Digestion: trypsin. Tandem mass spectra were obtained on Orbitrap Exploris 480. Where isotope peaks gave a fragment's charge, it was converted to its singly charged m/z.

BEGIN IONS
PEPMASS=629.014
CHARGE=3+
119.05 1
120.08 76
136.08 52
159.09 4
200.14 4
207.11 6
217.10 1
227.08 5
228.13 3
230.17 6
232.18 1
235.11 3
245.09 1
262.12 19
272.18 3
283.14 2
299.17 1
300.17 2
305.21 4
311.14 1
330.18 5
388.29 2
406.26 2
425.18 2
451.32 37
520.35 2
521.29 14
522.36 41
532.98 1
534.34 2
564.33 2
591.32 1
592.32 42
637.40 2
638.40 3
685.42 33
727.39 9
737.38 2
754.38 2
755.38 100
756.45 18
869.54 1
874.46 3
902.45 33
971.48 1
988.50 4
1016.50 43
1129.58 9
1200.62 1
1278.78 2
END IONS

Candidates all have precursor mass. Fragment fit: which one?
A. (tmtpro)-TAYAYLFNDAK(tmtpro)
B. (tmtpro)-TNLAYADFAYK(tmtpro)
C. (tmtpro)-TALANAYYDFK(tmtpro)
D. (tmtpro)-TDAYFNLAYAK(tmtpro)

D, which is (tmtpro)-TDAYFNLAYAK(tmtpro).

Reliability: 99%
Peaks accounted for: 120.08 (F immonium), 136.08 (Y immonium), 200.14 (int. NL-CO), 207.11 (int. AY-CO), 228.13 (int. NL), 235.11 (int. AY), 262.12 (int. FN), 283.14 (int. YF-CO), 299.17 (int. NLA), 305.21 (whole tag), 311.14 (int. YF), 406.26 (b1), 425.18 (int. YFN), 451.32 (y1), 521.29 (b2), 522.36 (y2), 564.33 (a3), 592.32 (b3), 685.42 (y3), 727.39 (a4), 737.38 (b4-H2O), 755.38 (b4), 756.45 (y4), 869.54 (y5), 874.46 (a5), 902.45 (b5), 988.50 (a6), 1016.50 (b6), 1129.58 (b7), 1200.62 (b8)